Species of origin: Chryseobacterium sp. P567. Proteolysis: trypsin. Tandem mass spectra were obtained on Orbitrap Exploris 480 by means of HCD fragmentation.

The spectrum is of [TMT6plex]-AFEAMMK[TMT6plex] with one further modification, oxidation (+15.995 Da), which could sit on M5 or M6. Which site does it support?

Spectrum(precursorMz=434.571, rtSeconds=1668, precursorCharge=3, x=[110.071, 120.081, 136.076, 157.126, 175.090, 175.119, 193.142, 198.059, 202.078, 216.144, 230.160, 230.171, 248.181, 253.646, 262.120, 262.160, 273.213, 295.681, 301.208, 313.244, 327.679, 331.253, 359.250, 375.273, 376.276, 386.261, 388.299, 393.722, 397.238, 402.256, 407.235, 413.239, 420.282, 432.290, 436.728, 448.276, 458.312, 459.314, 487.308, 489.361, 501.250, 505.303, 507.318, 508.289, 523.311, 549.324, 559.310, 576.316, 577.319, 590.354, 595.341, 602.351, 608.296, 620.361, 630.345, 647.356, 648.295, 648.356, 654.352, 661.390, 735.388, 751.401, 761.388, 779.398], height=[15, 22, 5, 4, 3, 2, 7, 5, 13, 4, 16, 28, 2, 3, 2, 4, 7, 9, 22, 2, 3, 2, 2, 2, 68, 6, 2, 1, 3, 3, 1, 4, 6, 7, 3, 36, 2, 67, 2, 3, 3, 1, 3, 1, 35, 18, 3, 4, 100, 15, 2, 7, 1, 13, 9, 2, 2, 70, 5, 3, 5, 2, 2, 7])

M6 is the modified position, so the peptide reads [TMT6plex]-AFEAMM[Oxidation]K[TMT6plex]. With the modification on M6 there is a fit to y2++ at 262.160, y2+ at 523.311 and b5+ at 779.398; with it on M5 there is not.

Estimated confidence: 0.99
Peak annotations:
* 376.28 = y1+
* 523.31 = y2+
* 262.16 = y2++
* 654.35 = y3+
* 327.68 = y3++
* 501.25 = y6++
* 301.21 = b1+
* 448.28 = b2+
* 577.32 = b3+
* 648.36 = b4+
* 779.40 = b5+
* 359.25 = y1-NH3+
* 459.31 = y2-CH4SO+
* 505.30 = y2-H2O+
* 230.16 = y2-CH4SO++
* 253.65 = y2-NH3++
* 590.35 = y3-CH4SO+
* 295.68 = y3-CH4SO++
* 661.39 = y4-CH4SO+
* 559.31 = b3-H2O+
* 630.35 = b4-H2O+
* 761.39 = b5-H2O+
* 273.21 = a1+
* 420.28 = a2+
* 549.32 = a3+
* 620.36 = a4+
* 751.40 = a5+
* 413.24 = precursor-CH4SO+++
* 120.08 = immonium F
* 230.17 = cleaved tag